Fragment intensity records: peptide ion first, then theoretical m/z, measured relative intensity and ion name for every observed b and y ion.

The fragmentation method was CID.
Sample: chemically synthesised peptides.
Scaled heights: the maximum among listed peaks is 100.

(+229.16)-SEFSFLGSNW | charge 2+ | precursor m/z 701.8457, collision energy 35
peak 205.097 / 4 (y1)
peak 319.140 / 19 (y2)
peak 406.172 / 9 (y3)
peak 446.245 / 15 (b2)
peak 463.194 / 30 (y4)
peak 576.278 / 33 (y5)
peak 593.313 / 15 (b3)
peak 680.345 / 23 (b4)
peak 723.346 / 11 (y6)
peak 810.378 / 9 (y7)
peak 827.414 / 59 (b5)
peak 940.498 / 100 (b6)
peak 957.446 / 4 (y8)
peak 997.519 / 23 (b7)
peak 1084.551 / 39 (b8)
peak 1086.489 / 1 (y9)
peak 1198.594 / 29 (b9)

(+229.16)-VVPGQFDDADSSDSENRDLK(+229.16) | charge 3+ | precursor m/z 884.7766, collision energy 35
peak 329.239 / 21 (b1)
peak 376.276 / 10 (y1)
peak 428.307 / 33 (b2)
peak 437.769 / 14 (y5++)
peak 489.360 / 25 (y2)
peak 545.806 / 57 (y7++)
peak 582.381 / 5 (b4)
peak 603.320 / 3 (y8++)
peak 604.387 / 6 (y3)
peak 646.836 / 2 (y9++)
peak 690.352 / 57 (y10++)
peak 710.440 / 7 (b5)
peak 747.865 / 5 (y11++)
peak 760.488 / 1 (y4)
peak 783.384 / 28 (y12++)
peak 840.897 / 40 (y13++)
peak 857.508 / 8 (b6)
peak 874.531 / 3 (y5)
peak 898.411 / 2 (y14++)
peak 971.945 / 3 (y15++)
peak 972.535 / 17 (b7)
peak 1003.573 / 1 (y6)
peak 1024.972 / 4 (b17++)
peak 1035.974 / 1 (y16++)
peak 1064.485 / 8 (y17++)
peak 1082.485 / 30 (b18++)
peak 1087.562 / 18 (b8)
peak 1090.605 / 8 (y7)
peak 1113.011 / 100 (y18++)
peak 1139.027 / 5 (b19++)
peak 1158.599 / 2 (b9)
peak 1162.546 / 13 (y19++)
peak 1205.632 / 1 (y8)
peak 1273.626 / 18 (b10)
peak 1292.664 / 1 (y9)
peak 1379.696 / 4 (y10)
peak 1562.717 / 10 (b13)
peak 1565.760 / 3 (y12)
peak 1680.787 / 3 (y13)
peak 1778.792 / 1 (b15)

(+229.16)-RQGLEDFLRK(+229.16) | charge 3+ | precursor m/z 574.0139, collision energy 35
peak 188.642 / 1 (y1++)
peak 323.234 / 1 (y3++)
peak 342.721 / 11 (b4++)
peak 376.276 / 30 (y1)
peak 386.271 / 5 (b1)
peak 396.768 / 100 (y4++)
peak 407.243 / 2 (b5++)
peak 454.282 / 38 (y5++)
peak 464.756 / 15 (b6++)
peak 514.330 / 2 (b2)
peak 532.377 / 9 (y2)
peak 538.290 / 4 (b7++)
peak 594.832 / 2 (b8++)
peak 603.856 / 5 (y8++)
peak 645.461 / 1 (y3)
peak 667.885 / 7 (y9++)
peak 672.883 / 13 (b9++)
peak 684.435 / 2 (b4)
peak 792.529 / 2 (y4)
peak 813.478 / 11 (b5)
peak 928.505 / 38 (b6)

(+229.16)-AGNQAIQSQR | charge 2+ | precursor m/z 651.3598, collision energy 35
peak 301.207 / 23 (b1)
peak 303.178 / 11 (y2)
peak 358.229 / 11 (b2)
peak 390.210 / 10 (y3)
peak 415.728 / 1 (y7++)
peak 472.272 / 14 (b3)
peak 501.260 / 8 (y9++)
peak 518.268 / 41 (y4)
peak 600.330 / 41 (b4)
peak 631.352 / 24 (y5)
peak 671.367 / 68 (b5)
peak 702.389 / 21 (y6)
peak 784.451 / 100 (b6)
peak 830.448 / 15 (y7)
peak 912.510 / 58 (b7)
peak 944.491 / 15 (y8)
peak 999.542 / 23 (b8)
peak 1001.512 / 55 (y9)
peak 1127.601 / 35 (b9)

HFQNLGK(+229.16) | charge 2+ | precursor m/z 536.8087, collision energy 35
peak 285.135 / 58 (b2)
peak 330.716 / 2 (y4++)
peak 376.276 / 13 (y1)
peak 394.745 / 23 (y5++)
peak 413.193 / 7 (b3)
peak 433.297 / 68 (y2)
peak 468.279 / 17 (y6++)
peak 527.236 / 100 (b4)
peak 546.381 / 16 (y3)
peak 640.320 / 30 (b5)
peak 660.424 / 48 (y4)
peak 697.342 / 7 (b6)
peak 788.483 / 76 (y5)
peak 935.551 / 12 (y6)

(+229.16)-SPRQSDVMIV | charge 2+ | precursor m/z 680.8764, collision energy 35
peak 231.170 / 2 (y2)
peak 317.202 / 3 (b1)
peak 393.227 / 1 (b5++)
peak 450.740 / 40 (b6++)
peak 500.275 / 13 (b7++)
peak 565.795 / 76 (b8++)
peak 570.356 / 2 (b3)
peak 622.337 / 100 (b9++)
peak 663.338 / 6 (y6)
peak 900.474 / 4 (b6)
peak 999.542 / 4 (b7)
peak 1044.551 / 5 (y9)
peak 1130.583 / 12 (b8)

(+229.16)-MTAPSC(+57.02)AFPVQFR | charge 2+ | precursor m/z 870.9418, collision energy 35
peak 322.187 / 2 (y2)
peak 361.211 / 22 (b1)
peak 450.246 / 3 (y3)
peak 462.258 / 37 (b2)
peak 512.755 / 1 (y8++)
peak 533.295 / 45 (b3)
peak 549.314 / 1 (y4)
peak 604.798 / 2 (y10++)
peak 630.348 / 7 (b4)
peak 640.316 / 2 (y11++)
peak 646.367 / 33 (y5)
peak 690.840 / 4 (y12++)
peak 717.380 / 6 (b5)
peak 793.436 / 16 (y6)
peak 864.473 / 3 (y7)
peak 877.411 / 6 (b6)
peak 948.448 / 18 (b7)
peak 1024.503 / 8 (y8)
peak 1095.516 / 46 (b8)
peak 1111.535 / 7 (y9)
peak 1192.569 / 3 (b9)
peak 1208.588 / 100 (y10)
peak 1279.625 / 27 (y11)
peak 1291.638 / 7 (b10)
peak 1380.673 / 33 (y12)
peak 1419.696 / 4 (b11)
peak 1566.765 / 5 (b12)

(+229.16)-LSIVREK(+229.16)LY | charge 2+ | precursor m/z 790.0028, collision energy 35
peak 343.254 / 14 (b1)
peak 399.774 / 1 (b5++)
peak 430.286 / 8 (b2)
peak 464.295 / 2 (b6++)
peak 518.821 / 3 (y6++)
peak 543.370 / 9 (b3)
peak 575.363 / 4 (y7++)
peak 618.879 / 5 (y8++)
peak 642.924 / 56 (b7++)
peak 652.423 / 22 (y3)
peak 699.466 / 100 (b8++)
peak 798.540 / 4 (b5)
peak 927.582 / 14 (b6)
peak 937.567 / 6 (y5)
peak 1036.635 / 7 (y6)
peak 1149.719 / 5 (y7)
peak 1236.751 / 22 (y8)

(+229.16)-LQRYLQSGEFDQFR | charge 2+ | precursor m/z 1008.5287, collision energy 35
peak 322.187 / 2 (y2)
peak 343.254 / 3 (b1)
peak 450.246 / 66 (y3)
peak 471.313 / 5 (b2)
peak 559.830 / 1 (b7++)
peak 565.273 / 4 (y4)
peak 627.414 / 5 (b3)
peak 652.862 / 3 (b9++)
peak 695.325 / 2 (y11++)
peak 712.341 / 20 (y5)
peak 726.396 / 1 (b10++)
peak 773.376 / 6 (y12++)
peak 783.909 / 29 (b11++)
peak 790.477 / 2 (b4)
peak 837.405 / 2 (y13++)
peak 841.384 / 1 (y6)
peak 847.939 / 14 (b12++)
peak 898.405 / 3 (y7)
peak 903.561 / 4 (b5)
peak 921.473 / 17 (b13++)
peak 985.437 / 9 (y8)
peak 1031.620 / 6 (b6)
peak 1113.496 / 2 (y9)
peak 1118.652 / 2 (b7)
peak 1175.673 / 3 (b8)
peak 1226.580 / 5 (y10)
peak 1304.716 / 23 (b9)
peak 1389.643 / 11 (y11)
peak 1451.784 / 3 (b10)
peak 1566.811 / 100 (b11)
peak 1694.870 / 2 (b12)
peak 1841.938 / 7 (b13)

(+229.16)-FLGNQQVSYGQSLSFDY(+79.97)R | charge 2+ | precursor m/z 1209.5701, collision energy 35
peak 377.239 / 20 (b1)
peak 418.149 / 59 (y2)
peak 490.323 / 24 (b2)
peak 533.176 / 10 (y3)
peak 547.344 / 10 (b3)
peak 658.271 / 2 (y10++)
peak 661.387 / 19 (b4)
peak 680.244 / 10 (y4)
peak 701.787 / 5 (y11++)
peak 751.322 / 2 (y12++)
peak 767.276 / 46 (y5)
peak 789.446 / 26 (b5)
peak 815.351 / 6 (y13++)
peak 879.380 / 3 (y14++)
peak 880.360 / 17 (y6)
peak 917.504 / 64 (b6)
peak 936.402 / 4 (y15++)
peak 964.912 / 12 (y16++)
peak 967.392 / 55 (y7)
peak 1016.573 / 100 (b7)
peak 1021.454 / 13 (y17++)
peak 1095.451 / 12 (y8)
peak 1103.605 / 51 (b8)
peak 1152.472 / 99 (y9)
peak 1266.668 / 34 (b9)
peak 1315.535 / 35 (y10)
peak 1323.689 / 21 (b10)
peak 1402.568 / 67 (y11)
peak 1451.748 / 42 (b11)
peak 1501.636 / 24 (y12)
peak 1538.780 / 17 (b12)
peak 1629.694 / 2 (y13)
peak 1651.864 / 36 (b13)
peak 1738.896 / 13 (b14)
peak 1757.753 / 2 (y14)
peak 1871.796 / 3 (y15)
peak 1885.965 / 10 (b15)
peak 1928.818 / 20 (y16)